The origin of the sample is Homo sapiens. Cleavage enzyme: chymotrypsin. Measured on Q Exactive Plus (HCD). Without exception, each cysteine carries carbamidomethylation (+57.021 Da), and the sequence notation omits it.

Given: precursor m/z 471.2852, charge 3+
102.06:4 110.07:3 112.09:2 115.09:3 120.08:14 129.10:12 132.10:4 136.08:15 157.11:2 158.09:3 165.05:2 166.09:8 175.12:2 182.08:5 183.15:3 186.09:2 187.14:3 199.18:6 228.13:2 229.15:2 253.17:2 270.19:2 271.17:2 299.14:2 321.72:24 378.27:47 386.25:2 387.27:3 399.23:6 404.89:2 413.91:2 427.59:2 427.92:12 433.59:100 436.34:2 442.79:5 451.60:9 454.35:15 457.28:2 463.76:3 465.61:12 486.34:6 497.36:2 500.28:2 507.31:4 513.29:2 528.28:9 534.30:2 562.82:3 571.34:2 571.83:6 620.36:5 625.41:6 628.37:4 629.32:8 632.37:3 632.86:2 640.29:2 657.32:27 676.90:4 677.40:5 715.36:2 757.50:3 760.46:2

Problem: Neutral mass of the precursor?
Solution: The neutral mass is 1410.834 Da, from (m/z − 1.00728) × 3.

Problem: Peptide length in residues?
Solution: 11 residues in total.

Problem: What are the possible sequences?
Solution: RIEEEIRVVRL, 0.99

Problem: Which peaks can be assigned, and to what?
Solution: 102.06 E immonium; 112.09 R-NH3 immonium; 132.10 y1; 253.17 b2-NH3; 270.19 b2; 271.17 y2-NH3; 321.72 y5++; 378.27 y6++; 387.27 y3; 399.23 b3; 442.79 y7++; 463.76 b7++; 465.61 precursor-NH3+++; 486.34 y4; 500.28 a4; 507.31 y8++; 513.29 b8++; 528.28 b4; 562.82 b9++; 571.83 y9++; 625.41 y5-NH3; 628.37 y10++; 629.32 a5; 632.37 b10-NH3++; 640.29 b5-NH3; 657.32 b5